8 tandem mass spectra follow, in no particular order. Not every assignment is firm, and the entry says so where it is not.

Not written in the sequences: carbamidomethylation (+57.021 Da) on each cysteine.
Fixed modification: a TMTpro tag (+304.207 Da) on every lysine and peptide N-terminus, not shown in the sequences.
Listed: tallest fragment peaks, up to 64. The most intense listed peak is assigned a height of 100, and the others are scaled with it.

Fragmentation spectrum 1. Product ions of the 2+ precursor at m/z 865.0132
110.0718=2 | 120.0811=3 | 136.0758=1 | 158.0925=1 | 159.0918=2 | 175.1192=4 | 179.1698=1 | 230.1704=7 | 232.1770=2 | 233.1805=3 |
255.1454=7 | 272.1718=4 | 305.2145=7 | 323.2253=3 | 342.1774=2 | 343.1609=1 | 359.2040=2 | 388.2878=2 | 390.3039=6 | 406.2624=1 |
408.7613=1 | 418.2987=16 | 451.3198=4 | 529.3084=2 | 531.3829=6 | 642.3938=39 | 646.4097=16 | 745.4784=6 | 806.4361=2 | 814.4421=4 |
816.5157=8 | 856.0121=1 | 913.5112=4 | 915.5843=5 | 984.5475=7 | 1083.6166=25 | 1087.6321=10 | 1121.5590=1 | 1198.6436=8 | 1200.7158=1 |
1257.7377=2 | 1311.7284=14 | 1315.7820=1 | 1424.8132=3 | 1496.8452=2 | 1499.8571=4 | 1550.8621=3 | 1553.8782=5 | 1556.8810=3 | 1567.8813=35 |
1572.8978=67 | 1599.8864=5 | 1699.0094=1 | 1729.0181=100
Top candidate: LLDVAVGDLGLSPR, near certain, 99%
Assigned peaks:
m/z 1729.0181: prec
m/z 642.3938: y6
m/z 1083.6166: y11
m/z 646.4097: b3
m/z 418.2987: b1
m/z 1311.7284: y13
m/z 1087.6321: b8
m/z 816.5157: b5
m/z 1198.6436: y12
m/z 984.5475: y10
m/z 255.1454: y2-NH3
m/z 305.2145: intact tag
m/z 745.4784: b4
m/z 390.3039: a1
m/z 531.3829: b2
m/z 915.5843: b6
m/z 814.4421: y8
m/z 175.1192: y1
m/z 272.1718: y2
m/z 913.5112: y9
m/z 342.1774: y3-NH3
m/z 1257.7377: b10
m/z 529.3084: y5
m/z 359.2040: y3
m/z 856.0121: prec-H2O^2
m/z 1200.7158: b9
m/z 343.1609: internal-AVGD
m/z 158.0925: y1-NH3

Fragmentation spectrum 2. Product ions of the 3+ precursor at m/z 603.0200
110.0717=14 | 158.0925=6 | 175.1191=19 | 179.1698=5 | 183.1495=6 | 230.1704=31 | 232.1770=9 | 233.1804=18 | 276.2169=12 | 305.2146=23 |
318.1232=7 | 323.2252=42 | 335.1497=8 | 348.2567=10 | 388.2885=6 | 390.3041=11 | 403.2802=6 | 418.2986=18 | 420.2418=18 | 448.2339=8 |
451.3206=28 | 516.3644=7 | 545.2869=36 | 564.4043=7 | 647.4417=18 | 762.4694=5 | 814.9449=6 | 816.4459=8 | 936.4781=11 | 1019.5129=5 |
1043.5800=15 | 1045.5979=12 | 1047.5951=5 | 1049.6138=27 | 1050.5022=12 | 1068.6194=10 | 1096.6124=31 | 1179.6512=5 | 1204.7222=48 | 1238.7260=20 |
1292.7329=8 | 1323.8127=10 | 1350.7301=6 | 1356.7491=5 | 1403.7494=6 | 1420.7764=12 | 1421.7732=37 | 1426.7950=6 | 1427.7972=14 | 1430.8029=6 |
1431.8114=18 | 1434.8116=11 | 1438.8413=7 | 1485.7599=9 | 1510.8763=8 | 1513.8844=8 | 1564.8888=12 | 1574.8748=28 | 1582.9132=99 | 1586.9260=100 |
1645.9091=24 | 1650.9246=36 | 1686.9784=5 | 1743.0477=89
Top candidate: DEKDM(+15.99)IK, toss-up, 45% / DEKDM(+15.99)LK, toss-up, 45%
Leucine and isoleucine cannot be told apart here.
Assigned peaks (best match):
m/z 1096.6124: b4
m/z 451.3206: y1
m/z 305.2146: intact tag
m/z 420.2418: b1
m/z 647.4417: y3-CH4SO
m/z 1068.6194: a4
m/z 1323.8127: y6-CH4SO
m/z 1292.7329: b6-CH4SO
m/z 564.4043: y2
m/z 762.4694: y4-CH4SO
m/z 1179.6512: b5-CH4SO

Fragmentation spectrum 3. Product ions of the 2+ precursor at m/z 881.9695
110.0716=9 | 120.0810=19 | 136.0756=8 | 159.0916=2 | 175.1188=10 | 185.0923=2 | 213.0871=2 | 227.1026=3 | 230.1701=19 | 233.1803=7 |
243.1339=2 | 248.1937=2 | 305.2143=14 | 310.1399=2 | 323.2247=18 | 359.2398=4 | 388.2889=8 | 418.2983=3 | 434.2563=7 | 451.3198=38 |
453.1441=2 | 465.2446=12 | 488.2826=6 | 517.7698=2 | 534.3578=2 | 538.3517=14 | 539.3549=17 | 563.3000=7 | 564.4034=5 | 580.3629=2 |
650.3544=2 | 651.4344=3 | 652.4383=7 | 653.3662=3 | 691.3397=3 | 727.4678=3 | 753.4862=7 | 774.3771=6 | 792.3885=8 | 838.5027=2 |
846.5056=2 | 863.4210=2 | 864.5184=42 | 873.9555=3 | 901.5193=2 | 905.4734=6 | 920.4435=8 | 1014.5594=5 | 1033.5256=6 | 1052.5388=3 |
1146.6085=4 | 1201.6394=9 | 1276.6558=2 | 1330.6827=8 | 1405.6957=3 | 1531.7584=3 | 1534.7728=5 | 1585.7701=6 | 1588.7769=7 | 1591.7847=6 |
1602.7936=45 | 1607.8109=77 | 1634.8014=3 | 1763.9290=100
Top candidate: EEWNGLLEELAR, very likely, 90%
Assigned peaks:
m/z 305.2143: intact tag
m/z 175.1188: y1
m/z 920.4435: b5
m/z 434.2563: b1
m/z 563.3000: b2
m/z 1033.5256: b6
m/z 488.2826: y4
m/z 1014.5594: y9
m/z 359.2398: y3
m/z 1146.6085: b7
m/z 159.0916: imm. W
m/z 863.4210: b4

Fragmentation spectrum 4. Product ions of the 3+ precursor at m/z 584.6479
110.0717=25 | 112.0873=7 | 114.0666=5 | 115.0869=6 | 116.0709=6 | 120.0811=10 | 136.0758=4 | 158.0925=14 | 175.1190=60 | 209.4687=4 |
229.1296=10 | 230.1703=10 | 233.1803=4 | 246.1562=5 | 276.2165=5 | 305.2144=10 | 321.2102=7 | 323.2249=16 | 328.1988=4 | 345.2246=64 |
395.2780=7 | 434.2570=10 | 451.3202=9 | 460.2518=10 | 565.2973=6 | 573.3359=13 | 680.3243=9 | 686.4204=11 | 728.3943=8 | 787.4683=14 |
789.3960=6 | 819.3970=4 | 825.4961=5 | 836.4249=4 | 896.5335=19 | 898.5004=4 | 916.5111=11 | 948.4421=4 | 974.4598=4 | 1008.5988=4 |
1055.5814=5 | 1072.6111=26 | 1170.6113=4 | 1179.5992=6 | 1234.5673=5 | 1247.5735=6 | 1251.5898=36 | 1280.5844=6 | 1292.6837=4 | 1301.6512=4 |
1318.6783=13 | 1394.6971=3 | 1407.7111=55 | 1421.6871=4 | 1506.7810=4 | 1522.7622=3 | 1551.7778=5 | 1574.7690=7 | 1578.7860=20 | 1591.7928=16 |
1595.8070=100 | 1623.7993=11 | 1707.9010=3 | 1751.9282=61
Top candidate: EMDRETLLDVAR, near certain, 99%
Assigned peaks:
m/z 345.2246: y3
m/z 1751.9282: prec
m/z 175.1190: y1
m/z 1407.7111: b9
m/z 1072.6111: y9
m/z 787.4683: y7
m/z 158.0925: y1-NH3
m/z 573.3359: y5
m/z 1318.6783: y11
m/z 916.5111: y8
m/z 686.4204: y6
m/z 434.2570: b1
m/z 229.1296: y2-NH3
m/z 305.2144: intact tag
m/z 460.2518: y4
m/z 680.3243: b3
m/z 112.0873: imm. R-NH3
m/z 1179.5992: b7
m/z 565.2973: b2
m/z 246.1562: y2
m/z 1055.5814: y9-NH3
m/z 1301.6512: y11-NH3
m/z 1170.6113: y10-NH3
m/z 1292.6837: b8
m/z 819.3970: b4-NH3
m/z 836.4249: b4
m/z 1506.7810: b10
m/z 898.5004: y8-H2O
m/z 328.1988: y3-NH3
m/z 948.4421: b5-NH3

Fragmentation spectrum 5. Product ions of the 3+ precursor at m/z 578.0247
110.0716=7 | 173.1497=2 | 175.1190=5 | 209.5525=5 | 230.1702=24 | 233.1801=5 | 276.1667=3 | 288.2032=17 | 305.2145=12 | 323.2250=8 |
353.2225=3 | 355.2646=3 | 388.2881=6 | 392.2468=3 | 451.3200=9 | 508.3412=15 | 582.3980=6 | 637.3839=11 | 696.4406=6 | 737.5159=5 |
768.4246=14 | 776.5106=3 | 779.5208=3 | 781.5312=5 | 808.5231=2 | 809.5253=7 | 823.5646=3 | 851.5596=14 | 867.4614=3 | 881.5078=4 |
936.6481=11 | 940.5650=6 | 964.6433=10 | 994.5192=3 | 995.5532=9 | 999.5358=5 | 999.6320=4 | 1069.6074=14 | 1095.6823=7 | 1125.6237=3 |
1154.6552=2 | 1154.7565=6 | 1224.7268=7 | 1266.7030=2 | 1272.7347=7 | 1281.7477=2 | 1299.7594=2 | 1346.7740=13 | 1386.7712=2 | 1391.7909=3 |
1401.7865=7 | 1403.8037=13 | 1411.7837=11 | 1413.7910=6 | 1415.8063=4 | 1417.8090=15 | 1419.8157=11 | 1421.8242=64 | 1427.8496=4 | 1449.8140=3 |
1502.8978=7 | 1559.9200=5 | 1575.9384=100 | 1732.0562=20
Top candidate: KNIMEGK, near certain, 99%
Assigned peaks:
m/z 1732.0562: prec
m/z 508.3412: y2
m/z 851.5596: b2
m/z 768.4246: y4
m/z 305.2145: intact tag
m/z 637.3839: y3
m/z 936.6481: a3
m/z 964.6433: b3
m/z 995.5532: y6
m/z 451.3200: y1
m/z 1095.6823: b4
m/z 1224.7268: b5
m/z 737.5159: b1
m/z 881.5078: y5
m/z 823.5646: a2
m/z 1281.7477: b6

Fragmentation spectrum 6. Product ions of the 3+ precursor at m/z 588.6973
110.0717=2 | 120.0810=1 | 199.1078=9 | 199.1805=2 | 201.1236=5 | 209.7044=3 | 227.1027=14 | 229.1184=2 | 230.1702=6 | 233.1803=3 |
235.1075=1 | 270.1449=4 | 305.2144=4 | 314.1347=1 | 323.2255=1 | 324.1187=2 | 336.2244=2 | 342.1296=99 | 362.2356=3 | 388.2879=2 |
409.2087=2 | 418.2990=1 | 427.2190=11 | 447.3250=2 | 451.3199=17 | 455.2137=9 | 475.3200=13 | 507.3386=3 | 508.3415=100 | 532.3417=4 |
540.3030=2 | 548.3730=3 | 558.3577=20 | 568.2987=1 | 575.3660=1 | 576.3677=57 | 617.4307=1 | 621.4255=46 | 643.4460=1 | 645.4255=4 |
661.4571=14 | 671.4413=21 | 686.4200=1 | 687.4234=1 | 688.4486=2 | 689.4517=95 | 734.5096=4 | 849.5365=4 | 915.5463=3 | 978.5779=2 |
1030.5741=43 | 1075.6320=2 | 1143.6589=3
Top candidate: GLTIPEDILGK, near certain, 99%
Assigned peaks:
m/z 508.3415: y2
m/z 342.1296: internal-PED
m/z 689.4517: b4
m/z 576.3677: b3
m/z 621.4255: y3
m/z 1030.5741: b7
m/z 671.4413: b4-H2O
m/z 558.3577: b3-H2O
m/z 451.3199: y1
m/z 227.1027: internal-PE
m/z 661.4571: a4
m/z 475.3200: b2
m/z 455.2137: internal-IPED
m/z 199.1078: internal-PE-CO
m/z 201.1236: internal-DI-CO
m/z 305.2144: intact tag
m/z 849.5365: y5
m/z 734.5096: y4
m/z 362.2356: b1
m/z 548.3730: a3
m/z 1143.6589: b8
m/z 915.5463: b6
m/z 1075.6320: y7
m/z 447.3250: a2
m/z 229.1184: internal-DI
m/z 978.5779: y6
m/z 324.1187: internal-PED-H2O
m/z 568.2987: internal-PEDIL

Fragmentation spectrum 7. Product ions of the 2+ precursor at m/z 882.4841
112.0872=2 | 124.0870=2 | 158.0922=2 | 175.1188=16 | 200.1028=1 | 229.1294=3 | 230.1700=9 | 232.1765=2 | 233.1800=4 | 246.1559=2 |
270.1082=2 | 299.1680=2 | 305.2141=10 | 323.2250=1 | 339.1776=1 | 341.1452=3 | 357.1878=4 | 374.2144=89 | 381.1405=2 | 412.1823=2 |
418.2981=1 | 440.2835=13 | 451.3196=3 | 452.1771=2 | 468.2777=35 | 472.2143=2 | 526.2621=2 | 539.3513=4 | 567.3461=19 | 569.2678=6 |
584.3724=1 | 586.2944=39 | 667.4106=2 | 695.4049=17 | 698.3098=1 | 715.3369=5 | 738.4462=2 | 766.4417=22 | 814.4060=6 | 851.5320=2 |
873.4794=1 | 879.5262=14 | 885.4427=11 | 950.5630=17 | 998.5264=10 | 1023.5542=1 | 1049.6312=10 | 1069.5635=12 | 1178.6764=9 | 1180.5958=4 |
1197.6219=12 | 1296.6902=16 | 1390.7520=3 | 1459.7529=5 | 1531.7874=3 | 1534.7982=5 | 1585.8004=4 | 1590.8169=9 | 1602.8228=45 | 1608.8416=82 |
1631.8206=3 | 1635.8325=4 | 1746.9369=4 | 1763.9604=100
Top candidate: YVQALAVEPDGAAR, near certain, 99%
Assigned peaks:
m/z 1763.9604: prec
m/z 374.2144: y4
m/z 586.2944: y6
m/z 468.2777: b1
m/z 766.4417: b4
m/z 567.3461: b2
m/z 950.5630: b6
m/z 695.4049: b3
m/z 175.1188: y1
m/z 1296.6902: y13
m/z 879.5262: b5
m/z 440.2835: a1
m/z 1197.6219: y12
m/z 1069.5635: y11
m/z 885.4427: y9
m/z 998.5264: y10
m/z 305.2141: intact tag
m/z 1049.6312: b7
m/z 1178.6764: b8
m/z 569.2678: y6-NH3
m/z 814.4060: y8
m/z 715.3369: y7
m/z 1180.5958: y12-NH3
m/z 539.3513: a2
m/z 357.1878: y4-NH3
m/z 229.1294: y2-NH3
m/z 1390.7520: b10
m/z 341.1452: internal-PDGA
m/z 158.0922: y1-NH3
m/z 667.4106: a3
m/z 412.1823: internal-PDGAA
m/z 851.5320: a5
m/z 738.4462: a4
m/z 270.1082: internal-PDG
m/z 246.1559: y2
m/z 112.0872: imm. R-NH3
m/z 472.2143: y5-NH3
m/z 200.1028: internal-QA
m/z 698.3098: y7-NH3
m/z 873.4794: prec-H2O^2

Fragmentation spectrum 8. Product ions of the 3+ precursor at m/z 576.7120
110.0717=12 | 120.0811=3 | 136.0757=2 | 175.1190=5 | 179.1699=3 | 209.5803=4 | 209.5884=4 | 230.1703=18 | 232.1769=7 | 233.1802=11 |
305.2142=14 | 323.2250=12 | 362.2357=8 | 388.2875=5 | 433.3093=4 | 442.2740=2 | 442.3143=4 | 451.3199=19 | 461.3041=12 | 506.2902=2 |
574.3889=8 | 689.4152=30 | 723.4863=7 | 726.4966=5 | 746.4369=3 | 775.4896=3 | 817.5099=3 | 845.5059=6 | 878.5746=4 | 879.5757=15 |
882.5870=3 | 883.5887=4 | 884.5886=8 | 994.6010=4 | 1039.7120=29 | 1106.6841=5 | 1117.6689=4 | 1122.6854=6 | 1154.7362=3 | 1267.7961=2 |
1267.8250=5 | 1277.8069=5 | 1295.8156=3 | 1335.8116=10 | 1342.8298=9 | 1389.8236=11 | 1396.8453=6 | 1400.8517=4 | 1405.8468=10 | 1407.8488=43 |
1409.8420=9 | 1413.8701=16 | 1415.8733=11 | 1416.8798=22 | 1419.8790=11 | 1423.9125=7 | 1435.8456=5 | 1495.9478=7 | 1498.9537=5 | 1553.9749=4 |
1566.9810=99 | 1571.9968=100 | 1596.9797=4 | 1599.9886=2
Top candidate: GVIDGVKK, near certain, 99%
Assigned peaks:
m/z 689.4152: b4
m/z 1039.7120: y4
m/z 451.3199: y1
m/z 305.2142: intact tag
m/z 461.3041: b2
m/z 362.2357: b1
m/z 574.3889: b3
m/z 845.5059: b6
m/z 1277.8069: b7
m/z 1267.8250: y6
m/z 433.3093: a2
m/z 442.3143: y2^2
m/z 746.4369: b5
m/z 817.5099: a6
m/z 1154.7362: y5

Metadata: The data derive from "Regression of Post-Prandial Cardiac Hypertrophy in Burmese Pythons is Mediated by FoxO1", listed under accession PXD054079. The sample was taken from Python bivittatus. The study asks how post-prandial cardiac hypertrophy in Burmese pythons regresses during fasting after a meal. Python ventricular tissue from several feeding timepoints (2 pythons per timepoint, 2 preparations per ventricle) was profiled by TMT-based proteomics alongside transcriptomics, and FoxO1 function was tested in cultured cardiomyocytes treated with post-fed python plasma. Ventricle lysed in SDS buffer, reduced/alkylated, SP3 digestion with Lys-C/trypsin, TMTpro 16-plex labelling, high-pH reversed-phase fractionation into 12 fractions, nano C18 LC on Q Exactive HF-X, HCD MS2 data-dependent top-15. Peptides were produced with trypsin as the protease. Recorded on Q Exactive HF-X. Charge deconvolution was applied to those fragments whose charge was readable.